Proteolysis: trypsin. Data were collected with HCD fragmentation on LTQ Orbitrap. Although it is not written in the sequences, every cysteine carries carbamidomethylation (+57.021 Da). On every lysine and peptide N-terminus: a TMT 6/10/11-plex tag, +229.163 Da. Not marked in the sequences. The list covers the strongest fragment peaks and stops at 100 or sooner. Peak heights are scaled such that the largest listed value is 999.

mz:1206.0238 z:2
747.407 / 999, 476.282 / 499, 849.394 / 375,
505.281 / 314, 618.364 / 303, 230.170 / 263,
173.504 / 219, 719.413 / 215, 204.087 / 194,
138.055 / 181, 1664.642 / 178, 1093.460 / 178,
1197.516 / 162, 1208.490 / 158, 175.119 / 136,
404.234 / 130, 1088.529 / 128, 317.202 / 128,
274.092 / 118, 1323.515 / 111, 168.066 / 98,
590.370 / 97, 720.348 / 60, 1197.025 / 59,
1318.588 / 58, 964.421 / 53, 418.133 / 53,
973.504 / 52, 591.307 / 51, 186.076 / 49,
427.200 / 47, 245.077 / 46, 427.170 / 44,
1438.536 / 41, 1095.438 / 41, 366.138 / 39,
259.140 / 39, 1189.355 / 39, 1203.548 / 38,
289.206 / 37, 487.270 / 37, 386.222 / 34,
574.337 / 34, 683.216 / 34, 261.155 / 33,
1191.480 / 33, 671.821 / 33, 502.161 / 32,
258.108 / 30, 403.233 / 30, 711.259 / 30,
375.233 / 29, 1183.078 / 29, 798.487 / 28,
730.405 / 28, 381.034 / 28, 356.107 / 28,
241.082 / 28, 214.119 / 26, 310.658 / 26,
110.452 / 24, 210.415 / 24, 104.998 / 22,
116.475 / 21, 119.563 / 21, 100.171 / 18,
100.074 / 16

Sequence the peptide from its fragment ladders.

Precursor record: m/z 1206.0238 | charge 2+ | neutral mass 2410.033 Da.

For the y series, read from the C-terminus and start from water plus a proton (19.018):
y1 175.119: +156.101 = R
y3 375.233: +200.114 = a gap that could be L/I + S, or T + V
y4 476.282: +101.049 = T
y5 591.307: +115.025 = D
y6 720.348: +129.041 = E
y7 849.394: +129.046 = E
y8 964.421: +115.027 = D
y9 1093.460: +129.039 = E
y10 1208.490: +115.030 = D
y11 1323.515: +115.025 = D
y12 1438.536: +115.021 = D
y14 1664.642: +226.106 = a gap that could be E + P
Beyond the last y ion, up to the whole peptide (MH+): 746.40 = residues left unassigned

b ladder, read from the N-terminal end, beginning with a proton (1.007):
b1 317.202: +316.195 = S with the terminal +229.16
b2 404.234: +87.032 = S
b3 505.281: +101.047 = T
b4 618.364: +113.083 = L/I
b5 747.407: +129.043 = E
b7 973.504: +226.097 = a gap that could be E + P
b8 1088.529: +115.025 = D
b9 1203.548: +115.019 = D
b10 1318.588: +115.040 = D

From these steps alone: SSTLE<226.097>DDDEDEEDT<200.114>R. L = Leu or Ile.

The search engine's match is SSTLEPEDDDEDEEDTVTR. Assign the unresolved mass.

226.097 = PE (calculated 226.095)
200.114 = VT (calculated 200.116)
Whole peptide: calculated 2410.035 Da, measured 2410.033.

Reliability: almost certain, 99%
Peak labels:
175.119: y1
375.233: y3
476.282: y4
591.307: y5
720.348: y6
849.394: y7
964.421: y8
1093.460: y9
1208.490: y10
1323.515: y11
1438.536: y12
1664.642: y14
317.202: b1
404.234: b2
505.281: b3
618.364: b4
747.407: b5
973.504: b7
1088.529: b8
1203.548: b9
1318.588: b10
259.140: y2-NH3
711.259: y12-NH3^2
386.222: b2-H2O
487.270: b3-H2O
289.206: a1
590.370: a4
719.413: a5
1197.025: p-H2O^2
1197.516: p-NH3^2
245.077: internal ED
230.170: intact tag